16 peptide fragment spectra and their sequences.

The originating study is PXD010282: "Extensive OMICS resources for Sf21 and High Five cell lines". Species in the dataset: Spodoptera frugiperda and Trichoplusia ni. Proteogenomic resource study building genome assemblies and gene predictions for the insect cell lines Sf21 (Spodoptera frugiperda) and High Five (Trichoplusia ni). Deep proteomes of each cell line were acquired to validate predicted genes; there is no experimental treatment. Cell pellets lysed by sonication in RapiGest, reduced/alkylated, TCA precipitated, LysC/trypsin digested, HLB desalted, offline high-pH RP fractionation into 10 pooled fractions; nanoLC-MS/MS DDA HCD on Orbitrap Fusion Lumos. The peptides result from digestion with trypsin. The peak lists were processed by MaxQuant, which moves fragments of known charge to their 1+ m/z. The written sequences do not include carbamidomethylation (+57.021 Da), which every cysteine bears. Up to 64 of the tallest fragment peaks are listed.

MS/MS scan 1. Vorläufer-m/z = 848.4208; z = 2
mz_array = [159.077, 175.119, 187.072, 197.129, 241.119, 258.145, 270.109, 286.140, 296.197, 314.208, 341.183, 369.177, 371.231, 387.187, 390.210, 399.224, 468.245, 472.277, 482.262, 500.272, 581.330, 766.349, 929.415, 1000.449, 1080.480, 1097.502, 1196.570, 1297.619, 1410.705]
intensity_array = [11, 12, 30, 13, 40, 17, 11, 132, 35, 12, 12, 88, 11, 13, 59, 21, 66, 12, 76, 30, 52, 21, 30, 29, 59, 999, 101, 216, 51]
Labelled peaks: {"159.077": "a2", "175.119": "y1", "187.072": "b2", "197.129": "int VP", "258.145": "a3", "286.140": "b3", "296.197": "int VIT-H2O", "314.208": "int VIT", "371.231": "a4", "390.210": "y3", "399.224": "b4", "472.277": "a5", "482.262": "b5-H2O", "500.272": "b5", "581.330": "b6-H2O", "766.349": "y6", "929.415": "y7", "1000.449": "y8", "1080.480": "y9-NH3", "1097.502": "y9", "1196.570": "y10", "1297.619": "y11", "1410.705": "y12"}
Ranked matches:
- DAVITVPAYFNDSQR	0.99
Error: +0.4 ppm; Explained intensity: 90%

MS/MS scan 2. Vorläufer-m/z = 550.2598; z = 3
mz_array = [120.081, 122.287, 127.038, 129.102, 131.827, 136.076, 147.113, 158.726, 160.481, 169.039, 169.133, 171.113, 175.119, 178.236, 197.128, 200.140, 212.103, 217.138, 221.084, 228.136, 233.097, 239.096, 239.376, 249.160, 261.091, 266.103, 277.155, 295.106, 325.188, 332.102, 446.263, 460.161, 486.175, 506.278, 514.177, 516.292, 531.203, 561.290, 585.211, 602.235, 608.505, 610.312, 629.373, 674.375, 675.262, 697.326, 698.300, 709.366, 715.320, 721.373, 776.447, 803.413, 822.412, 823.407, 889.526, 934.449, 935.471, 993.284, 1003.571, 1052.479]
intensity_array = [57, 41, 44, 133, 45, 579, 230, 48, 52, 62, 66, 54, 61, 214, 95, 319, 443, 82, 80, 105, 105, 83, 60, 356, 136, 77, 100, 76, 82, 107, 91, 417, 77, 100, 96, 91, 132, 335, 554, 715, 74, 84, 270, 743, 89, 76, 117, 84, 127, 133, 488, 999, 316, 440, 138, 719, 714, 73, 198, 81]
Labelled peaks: {"129.102": "y1-H2O", "147.113": "y1", "233.097": "int ME-CO", "261.091": "int ME", "332.102": "b3", "446.263": "y4", "460.161": "b4", "514.177": "b5-NH3", "531.203": "b5", "561.290": "y5", "585.211": "b6-NH3", "602.235": "b6", "674.375": "y6", "698.300": "b7-NH3", "715.320": "b7", "803.413": "y7", "934.449": "y8"}
Ranked matches:
- CGNQAAIMELDDALK	0.99
Error: -1.3 ppm; Explained intensity: 46%

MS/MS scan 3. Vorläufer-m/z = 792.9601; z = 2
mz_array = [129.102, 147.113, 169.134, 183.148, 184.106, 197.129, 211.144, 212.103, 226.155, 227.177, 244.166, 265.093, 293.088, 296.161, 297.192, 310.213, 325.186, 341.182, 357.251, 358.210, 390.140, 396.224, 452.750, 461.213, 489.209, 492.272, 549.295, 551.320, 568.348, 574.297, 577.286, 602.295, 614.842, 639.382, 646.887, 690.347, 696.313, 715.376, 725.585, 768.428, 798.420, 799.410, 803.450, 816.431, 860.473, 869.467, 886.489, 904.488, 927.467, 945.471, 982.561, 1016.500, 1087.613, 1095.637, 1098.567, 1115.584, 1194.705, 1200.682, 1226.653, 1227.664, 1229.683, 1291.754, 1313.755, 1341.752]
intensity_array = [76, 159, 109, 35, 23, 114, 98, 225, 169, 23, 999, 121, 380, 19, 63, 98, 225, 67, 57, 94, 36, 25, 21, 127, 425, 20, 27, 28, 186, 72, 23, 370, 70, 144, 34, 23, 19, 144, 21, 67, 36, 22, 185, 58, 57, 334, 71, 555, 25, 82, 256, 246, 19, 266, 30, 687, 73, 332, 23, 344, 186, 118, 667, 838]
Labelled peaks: {"129.102": "y1-H2O", "147.113": "y1", "226.155": "y2-H2O", "244.166": "y2", "325.186": "int PNI", "357.251": "y3", "452.750": "b7^2", "492.272": "b8-H2O^2", "549.295": "b9-H2O^2", "614.842": "b10^2", "690.347": "b5", "803.450": "b6", "886.489": "b7-H2O", "904.488": "b7", "1098.567": "b9-NH3", "1115.584": "b9", "1313.755": "a11", "1341.752": "b11"}
Ranked matches:
- QRYELLTPNIIPK	0.95
Error: +1.3 ppm; Explained intensity: 46%

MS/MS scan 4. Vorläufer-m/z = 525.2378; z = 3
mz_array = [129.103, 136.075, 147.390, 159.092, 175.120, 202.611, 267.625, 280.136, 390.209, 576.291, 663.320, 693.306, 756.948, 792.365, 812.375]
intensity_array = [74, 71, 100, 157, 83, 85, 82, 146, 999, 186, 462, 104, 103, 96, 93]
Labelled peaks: {"159.092": "imm(W)", "175.120": "y1", "280.136": "y5-NH3^2", "390.209": "y4", "576.291": "y5", "663.320": "y6", "693.306": "b7-H2O", "792.365": "y7"}
Ranked matches:
- EAGHQTSAESWGTGR	0.90
Error: -0.1 ppm; Explained intensity: 79%

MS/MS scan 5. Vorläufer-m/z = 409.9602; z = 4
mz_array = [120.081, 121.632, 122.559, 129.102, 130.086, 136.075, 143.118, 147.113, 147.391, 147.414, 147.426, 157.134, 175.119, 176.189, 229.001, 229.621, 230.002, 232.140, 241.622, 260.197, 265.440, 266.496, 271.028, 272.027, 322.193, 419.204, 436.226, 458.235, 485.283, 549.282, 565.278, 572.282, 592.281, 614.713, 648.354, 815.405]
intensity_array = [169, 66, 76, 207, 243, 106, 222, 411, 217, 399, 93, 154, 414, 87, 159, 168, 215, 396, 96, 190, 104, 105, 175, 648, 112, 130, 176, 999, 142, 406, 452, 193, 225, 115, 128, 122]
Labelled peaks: {"120.081": "imm(F)", "157.134": "a2", "175.119": "y1", "229.621": "y4^2", "232.140": "y2", "458.235": "y4", "572.282": "y5", "815.405": "y7"}
Ranked matches:
- LAQQFHPDKNPEGR	0.90
Error: -0.0 ppm; Explained intensity: 31%

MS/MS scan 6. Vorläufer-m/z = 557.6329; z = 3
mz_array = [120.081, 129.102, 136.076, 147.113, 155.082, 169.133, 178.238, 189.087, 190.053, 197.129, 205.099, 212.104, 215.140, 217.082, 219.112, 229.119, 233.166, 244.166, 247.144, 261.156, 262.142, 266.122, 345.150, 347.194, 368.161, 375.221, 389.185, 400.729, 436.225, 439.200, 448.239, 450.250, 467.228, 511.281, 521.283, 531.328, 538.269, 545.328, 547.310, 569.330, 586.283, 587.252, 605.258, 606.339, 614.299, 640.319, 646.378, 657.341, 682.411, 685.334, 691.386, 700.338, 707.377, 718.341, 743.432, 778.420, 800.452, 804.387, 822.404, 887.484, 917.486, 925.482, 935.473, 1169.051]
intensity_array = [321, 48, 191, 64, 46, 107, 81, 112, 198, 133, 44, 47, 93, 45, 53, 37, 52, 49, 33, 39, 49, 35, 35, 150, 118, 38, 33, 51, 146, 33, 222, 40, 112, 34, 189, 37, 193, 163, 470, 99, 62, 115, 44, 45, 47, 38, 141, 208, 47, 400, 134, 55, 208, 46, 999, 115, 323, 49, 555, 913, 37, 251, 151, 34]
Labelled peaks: {"120.081": "imm(F)", "129.102": "y1-H2O", "136.076": "imm(Y)", "147.113": "y1", "155.082": "int GP", "169.133": "int PV-CO", "197.129": "int PV", "205.099": "b2", "219.112": "int FA", "247.144": "int VF", "347.194": "y3", "368.161": "b3", "400.729": "y8^2", "448.239": "y4", "467.228": "b4", "547.310": "y5", "614.299": "b5", "646.378": "y6", "657.341": "a6", "685.334": "b6", "743.432": "y7", "800.452": "y8", "887.484": "y9"}
Ranked matches:
- FGYVFAVSGPVVTAEK	0.99
Error: +3.2 ppm; Explained intensity: 57%

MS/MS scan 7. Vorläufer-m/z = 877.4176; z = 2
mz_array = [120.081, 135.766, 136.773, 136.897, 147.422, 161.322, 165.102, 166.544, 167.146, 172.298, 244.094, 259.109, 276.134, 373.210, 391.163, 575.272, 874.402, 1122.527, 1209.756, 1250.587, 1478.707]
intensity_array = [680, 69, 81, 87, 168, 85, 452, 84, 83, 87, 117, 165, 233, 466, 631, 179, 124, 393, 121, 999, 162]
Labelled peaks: {"120.081": "imm(F)", "244.094": "int QD", "259.109": "b2-NH3", "276.134": "b2", "373.210": "y3", "391.163": "b3", "575.272": "y5", "1122.527": "y10", "1250.587": "y12", "1478.707": "b14"}
Ranked matches:
- FQDLGAAYEALSDPEK	0.90
Error: +0.0 ppm; Explained intensity: 74%

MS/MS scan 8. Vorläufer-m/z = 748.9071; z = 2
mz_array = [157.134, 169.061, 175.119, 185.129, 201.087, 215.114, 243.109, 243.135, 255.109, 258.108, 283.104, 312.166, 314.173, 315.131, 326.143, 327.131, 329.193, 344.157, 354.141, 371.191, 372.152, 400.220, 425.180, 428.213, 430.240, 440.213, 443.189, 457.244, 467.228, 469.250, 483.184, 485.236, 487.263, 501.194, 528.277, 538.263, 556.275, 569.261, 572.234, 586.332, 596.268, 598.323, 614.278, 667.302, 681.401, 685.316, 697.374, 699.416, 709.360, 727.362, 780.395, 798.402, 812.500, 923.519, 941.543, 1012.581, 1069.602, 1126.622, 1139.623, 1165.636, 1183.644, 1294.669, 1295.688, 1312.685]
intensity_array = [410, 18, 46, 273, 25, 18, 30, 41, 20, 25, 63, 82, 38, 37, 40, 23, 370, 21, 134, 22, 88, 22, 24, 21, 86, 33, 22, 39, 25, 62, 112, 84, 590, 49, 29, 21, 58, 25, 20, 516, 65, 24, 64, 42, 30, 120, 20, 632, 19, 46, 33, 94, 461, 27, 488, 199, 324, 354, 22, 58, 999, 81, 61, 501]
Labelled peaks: {"157.134": "a2", "175.119": "y1", "185.129": "b2", "201.087": "int AE", "215.114": "y2-NH3", "243.109": "int GGGA", "243.135": "int LE", "258.108": "int GAE", "312.166": "y3-NH3", "314.173": "b3", "315.131": "int GGAE", "329.193": "y3", "371.191": "b4", "400.220": "a5", "428.213": "b5", "430.240": "y4", "457.244": "a6", "467.228": "b6-H2O", "469.250": "y5-H2O", "485.236": "b6", "487.263": "y5", "528.277": "a7", "538.263": "b7-H2O", "556.275": "b7", "586.332": "y6", "667.302": "b8-H2O", "681.401": "y7-H2O", "685.316": "b8", "699.416": "y7", "780.395": "b9-H2O", "798.402": "b9", "812.500": "y8", "941.543": "y9", "1012.581": "y10", "1069.602": "y11", "1126.622": "y12", "1165.636": "y13-H2O", "1183.644": "y13", "1294.669": "y14-H2O", "1312.685": "y14"}
Ranked matches:
- ALEGGGAEIIVGTPGR	0.99
Error: +0.1 ppm; Explained intensity: 88%

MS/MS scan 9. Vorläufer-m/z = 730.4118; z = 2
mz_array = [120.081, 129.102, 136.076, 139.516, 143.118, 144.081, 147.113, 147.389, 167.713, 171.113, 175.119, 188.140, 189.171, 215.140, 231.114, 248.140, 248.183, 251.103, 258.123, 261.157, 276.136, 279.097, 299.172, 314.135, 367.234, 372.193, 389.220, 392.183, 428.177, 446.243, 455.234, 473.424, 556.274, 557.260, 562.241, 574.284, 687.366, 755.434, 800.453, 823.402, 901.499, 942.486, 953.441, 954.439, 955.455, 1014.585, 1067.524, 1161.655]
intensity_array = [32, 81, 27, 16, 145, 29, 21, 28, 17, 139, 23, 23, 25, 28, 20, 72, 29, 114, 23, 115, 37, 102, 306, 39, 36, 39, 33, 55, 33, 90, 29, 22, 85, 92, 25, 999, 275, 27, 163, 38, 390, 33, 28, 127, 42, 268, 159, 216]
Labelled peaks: {"120.081": "imm(F)", "129.102": "y1-H2O", "143.118": "a2", "147.113": "y1", "171.113": "b2", "215.140": "int LT", "248.140": "int QF-CO", "261.157": "y2", "276.136": "int QF", "299.172": "b3", "314.135": "int PSE", "389.220": "int IQF", "428.177": "int PSEN", "446.243": "b4", "556.274": "y5-H2O", "557.260": "y5-NH3", "574.284": "y5", "687.366": "y6", "800.453": "y7", "901.499": "y8", "1014.585": "y9", "1161.655": "y10"}
Ranked matches:
- GIQFLTLLPSENK	0.99
Error: +0.6 ppm; Explained intensity: 76%

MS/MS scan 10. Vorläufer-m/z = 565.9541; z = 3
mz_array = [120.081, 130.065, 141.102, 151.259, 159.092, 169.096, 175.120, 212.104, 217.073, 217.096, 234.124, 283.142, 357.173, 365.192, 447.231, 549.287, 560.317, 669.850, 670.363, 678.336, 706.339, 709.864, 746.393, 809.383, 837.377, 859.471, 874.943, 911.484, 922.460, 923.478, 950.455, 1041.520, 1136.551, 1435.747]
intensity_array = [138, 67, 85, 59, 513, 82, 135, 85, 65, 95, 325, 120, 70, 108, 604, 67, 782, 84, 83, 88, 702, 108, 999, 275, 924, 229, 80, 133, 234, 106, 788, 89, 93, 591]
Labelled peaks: {"159.092": "imm(W)", "175.120": "y1", "365.192": "y6-NH3^2", "447.231": "y4", "560.317": "y5", "678.336": "a6", "706.339": "b6", "746.393": "y6", "809.383": "a7", "837.377": "b7", "859.471": "y7", "922.460": "a8", "950.455": "b8", "1136.551": "b9"}
Ranked matches:
- RPMSAYMLWLNSAR	0.90
Error: +1.2 ppm; Explained intensity: 72%

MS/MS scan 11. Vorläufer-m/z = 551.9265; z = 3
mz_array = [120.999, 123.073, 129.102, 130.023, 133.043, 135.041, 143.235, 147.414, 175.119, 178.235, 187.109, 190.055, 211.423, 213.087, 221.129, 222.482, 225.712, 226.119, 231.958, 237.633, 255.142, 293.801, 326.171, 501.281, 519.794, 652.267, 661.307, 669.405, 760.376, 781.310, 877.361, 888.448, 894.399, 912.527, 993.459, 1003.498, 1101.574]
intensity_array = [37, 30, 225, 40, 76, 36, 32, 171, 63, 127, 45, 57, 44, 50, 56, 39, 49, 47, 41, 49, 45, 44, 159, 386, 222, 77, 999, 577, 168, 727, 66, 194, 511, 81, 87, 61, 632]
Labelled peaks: {"133.043": "imm(C(cam))", "175.119": "y1", "226.119": "int QP", "255.142": "y2-NH3", "501.281": "y4", "652.267": "b6", "661.307": "y5", "760.376": "y6", "781.310": "b7", "877.361": "b8-NH3", "894.399": "b8", "993.459": "b9", "1101.574": "y9"}
Ranked matches:
- DGNEHVEIVCTQPR	0.99
Error: +0.0 ppm; Explained intensity: 61%

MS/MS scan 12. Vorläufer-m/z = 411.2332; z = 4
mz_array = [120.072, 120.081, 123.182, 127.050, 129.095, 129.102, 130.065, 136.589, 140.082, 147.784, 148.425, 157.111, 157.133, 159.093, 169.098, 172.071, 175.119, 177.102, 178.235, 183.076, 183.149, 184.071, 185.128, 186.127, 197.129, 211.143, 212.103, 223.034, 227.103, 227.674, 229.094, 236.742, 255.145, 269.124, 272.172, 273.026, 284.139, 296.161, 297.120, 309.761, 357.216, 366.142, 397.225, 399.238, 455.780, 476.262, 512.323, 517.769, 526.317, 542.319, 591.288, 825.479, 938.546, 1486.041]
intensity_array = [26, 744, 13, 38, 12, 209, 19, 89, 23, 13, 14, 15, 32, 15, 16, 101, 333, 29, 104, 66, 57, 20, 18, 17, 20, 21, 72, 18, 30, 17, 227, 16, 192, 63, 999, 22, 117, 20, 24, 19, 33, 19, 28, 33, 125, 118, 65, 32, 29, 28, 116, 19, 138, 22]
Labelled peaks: {"120.081": "imm(F)", "136.589": "y2^2", "159.093": "imm(W)", "175.119": "y1", "211.143": "b2-NH3", "255.145": "y2-NH3", "272.172": "y2", "284.139": "int PW", "357.216": "b3", "397.225": "int PWL", "476.262": "y4", "526.317": "b9^2", "591.288": "y5", "938.546": "b8"}
Ranked matches:
- KVEGKPWLLDGFPR	0.99
Error: -0.1 ppm; Explained intensity: 63%

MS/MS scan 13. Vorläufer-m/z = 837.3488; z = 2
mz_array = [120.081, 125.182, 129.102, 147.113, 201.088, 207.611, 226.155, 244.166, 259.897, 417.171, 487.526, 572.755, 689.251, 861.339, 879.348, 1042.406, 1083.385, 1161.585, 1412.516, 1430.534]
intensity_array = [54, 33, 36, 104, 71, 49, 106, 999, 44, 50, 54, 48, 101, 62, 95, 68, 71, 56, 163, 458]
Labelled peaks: {"120.081": "imm(F)", "129.102": "y1-H2O", "147.113": "y1", "201.088": "b2", "226.155": "y2-H2O", "244.166": "y2", "861.339": "b7-H2O", "879.348": "b7", "1042.406": "b8", "1412.516": "b12-H2O", "1430.534": "b12"}
Ranked matches:
- EAFSCFHYSDADPK	0.90
Error: +0.2 ppm; Explained intensity: 81%

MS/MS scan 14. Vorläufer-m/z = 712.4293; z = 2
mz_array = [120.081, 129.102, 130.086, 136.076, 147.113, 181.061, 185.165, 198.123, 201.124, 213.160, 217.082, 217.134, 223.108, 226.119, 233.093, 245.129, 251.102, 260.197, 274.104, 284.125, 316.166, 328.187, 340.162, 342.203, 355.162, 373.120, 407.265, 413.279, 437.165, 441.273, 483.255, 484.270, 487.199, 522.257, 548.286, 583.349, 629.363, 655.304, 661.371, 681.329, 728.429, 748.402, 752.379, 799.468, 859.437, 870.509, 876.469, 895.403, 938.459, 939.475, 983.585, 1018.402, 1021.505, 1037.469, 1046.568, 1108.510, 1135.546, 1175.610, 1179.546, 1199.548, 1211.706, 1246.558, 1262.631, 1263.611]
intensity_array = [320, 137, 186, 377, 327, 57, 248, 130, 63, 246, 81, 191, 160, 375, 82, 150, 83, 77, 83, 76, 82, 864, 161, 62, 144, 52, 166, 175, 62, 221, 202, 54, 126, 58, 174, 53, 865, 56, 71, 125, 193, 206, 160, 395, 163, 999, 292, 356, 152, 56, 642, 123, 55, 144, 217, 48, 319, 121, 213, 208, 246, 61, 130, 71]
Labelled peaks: {"129.102": "y1-H2O", "130.086": "y1-NH3", "147.113": "y1", "185.165": "a2", "213.160": "b2", "284.125": "int PAD", "328.187": "b3", "342.203": "int DII", "355.162": "int PADA", "413.279": "a4", "441.273": "b4", "483.255": "int PADAK", "629.363": "y6", "728.429": "y7", "799.468": "y8", "870.509": "y9", "983.585": "y10", "1211.706": "y12"}
Ranked matches:
- LVDIIAAVPADAKK	0.99
Error: -0.4 ppm; Explained intensity: 49%

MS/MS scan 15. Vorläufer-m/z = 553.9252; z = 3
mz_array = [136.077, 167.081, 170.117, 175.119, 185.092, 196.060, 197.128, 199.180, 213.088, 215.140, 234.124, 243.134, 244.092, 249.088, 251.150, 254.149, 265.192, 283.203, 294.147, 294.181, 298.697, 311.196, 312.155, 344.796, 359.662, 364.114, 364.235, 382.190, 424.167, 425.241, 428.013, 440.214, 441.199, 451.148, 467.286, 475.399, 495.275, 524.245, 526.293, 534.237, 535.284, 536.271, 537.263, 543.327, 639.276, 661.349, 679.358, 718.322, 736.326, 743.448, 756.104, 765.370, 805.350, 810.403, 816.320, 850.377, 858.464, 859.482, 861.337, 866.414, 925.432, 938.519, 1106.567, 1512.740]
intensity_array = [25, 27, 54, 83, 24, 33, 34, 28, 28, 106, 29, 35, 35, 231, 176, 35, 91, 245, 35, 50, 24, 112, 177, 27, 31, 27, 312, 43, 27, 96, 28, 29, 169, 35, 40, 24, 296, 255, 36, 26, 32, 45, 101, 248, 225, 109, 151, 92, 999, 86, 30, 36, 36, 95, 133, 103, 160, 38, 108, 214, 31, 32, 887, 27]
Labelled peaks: {"136.077": "imm(Y)", "167.081": "int PS-H2O", "175.119": "y1", "185.092": "int PS", "213.088": "int PD", "251.150": "b2", "359.662": "y6-H2O^2", "364.235": "b3", "382.190": "int HLM", "495.275": "b4", "524.245": "y4", "639.276": "y5", "661.349": "b6-H2O", "679.358": "b6", "718.322": "y6-H2O", "736.326": "y6", "810.403": "b7", "850.377": "y7"}
Ranked matches:
- IHLMPSMNPDGYER	0.99
Error: -0.4 ppm; Explained intensity: 42%

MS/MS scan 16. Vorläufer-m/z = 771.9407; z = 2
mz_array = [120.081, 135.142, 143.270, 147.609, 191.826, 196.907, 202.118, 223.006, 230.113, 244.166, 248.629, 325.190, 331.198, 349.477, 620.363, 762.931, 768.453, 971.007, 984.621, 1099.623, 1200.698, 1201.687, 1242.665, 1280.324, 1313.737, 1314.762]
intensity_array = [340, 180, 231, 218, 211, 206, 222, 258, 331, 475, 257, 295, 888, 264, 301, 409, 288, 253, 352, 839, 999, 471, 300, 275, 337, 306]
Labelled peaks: {"202.118": "a2", "230.113": "b2", "244.166": "y2", "325.190": "b3-H2O", "331.198": "y3", "762.931": "parent-H2O^2", "984.621": "y9", "1099.623": "y10", "1200.698": "y11"}
Ranked matches:
- QTLTDSLVQILSPK	0.90
Error: +0.2 ppm; Explained intensity: 51%